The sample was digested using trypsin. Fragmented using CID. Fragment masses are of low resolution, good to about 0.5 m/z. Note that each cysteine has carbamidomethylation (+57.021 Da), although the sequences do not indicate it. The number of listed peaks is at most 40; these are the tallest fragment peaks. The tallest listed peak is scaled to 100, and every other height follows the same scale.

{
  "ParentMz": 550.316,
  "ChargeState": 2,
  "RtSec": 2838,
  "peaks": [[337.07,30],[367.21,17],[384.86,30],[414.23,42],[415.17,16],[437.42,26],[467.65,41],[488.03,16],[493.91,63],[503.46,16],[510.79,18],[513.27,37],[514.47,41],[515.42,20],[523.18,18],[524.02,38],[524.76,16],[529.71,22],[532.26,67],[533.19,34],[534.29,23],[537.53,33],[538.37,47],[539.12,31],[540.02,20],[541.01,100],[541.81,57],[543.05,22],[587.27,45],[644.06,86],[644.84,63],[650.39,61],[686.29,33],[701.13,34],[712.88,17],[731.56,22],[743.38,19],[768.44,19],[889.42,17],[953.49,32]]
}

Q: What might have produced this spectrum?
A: {"[Gln->pyro-Glu]-QPQIHVGPLK": "99%"}

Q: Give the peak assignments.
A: 337.07 (b3) | 414.23 (y4) | 415.17 (y4 isotope) | 513.27 (y5) | 541.01 (precursor-18^2+) | 587.27 (b5) | 650.39 (y6) | 686.29 (b6) | 743.38 (b7) | 953.49 (b9)

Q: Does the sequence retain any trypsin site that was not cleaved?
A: No site was missed.

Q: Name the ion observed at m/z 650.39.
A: The signal at m/z 650.39 is annotated y6: the last 6 residues (HVGPLK), charge 1+.

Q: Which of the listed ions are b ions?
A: b3, b5, b6, b7 and b9.

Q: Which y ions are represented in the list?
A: y4, y5 and y6.